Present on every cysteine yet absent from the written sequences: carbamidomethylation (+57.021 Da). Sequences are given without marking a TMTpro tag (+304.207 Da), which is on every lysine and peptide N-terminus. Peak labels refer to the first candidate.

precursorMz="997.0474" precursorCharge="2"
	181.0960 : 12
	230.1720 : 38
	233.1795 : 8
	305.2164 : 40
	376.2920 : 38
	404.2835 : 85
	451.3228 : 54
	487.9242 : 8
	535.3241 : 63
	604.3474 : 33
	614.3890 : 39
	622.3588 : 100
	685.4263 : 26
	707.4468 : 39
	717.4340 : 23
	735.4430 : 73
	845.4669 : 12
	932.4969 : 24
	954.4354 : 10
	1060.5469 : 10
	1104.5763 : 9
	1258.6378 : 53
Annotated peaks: 305.22: whole tag; 376.29: a1; 404.28: b1; 451.32: y1; 535.32: b2; 604.35: b3-H2O; 614.39: y2; 622.36: b3; 685.43: y3; 707.45: a4; 717.43: b4-H2O; 735.44: b4; 845.47: y4; 932.50: y5; 1060.55: y6; 1258.64: y8
Peptide candidates:
  VMSLPTQSCAYK [confident]
Modified residues: only the fixed ones | Matched intensity: 89% | Bonds covered: 10 of 11 | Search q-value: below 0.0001 | Stretches of unproven order: P5-T6

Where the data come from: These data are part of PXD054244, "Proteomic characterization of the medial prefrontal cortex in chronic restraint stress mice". The sample was sourced from Mus musculus. Conditions of this sample: material: medial prefrontal cortex. The peptides result from digestion with trypsin. Spectra from Orbitrap Fusion Lumos.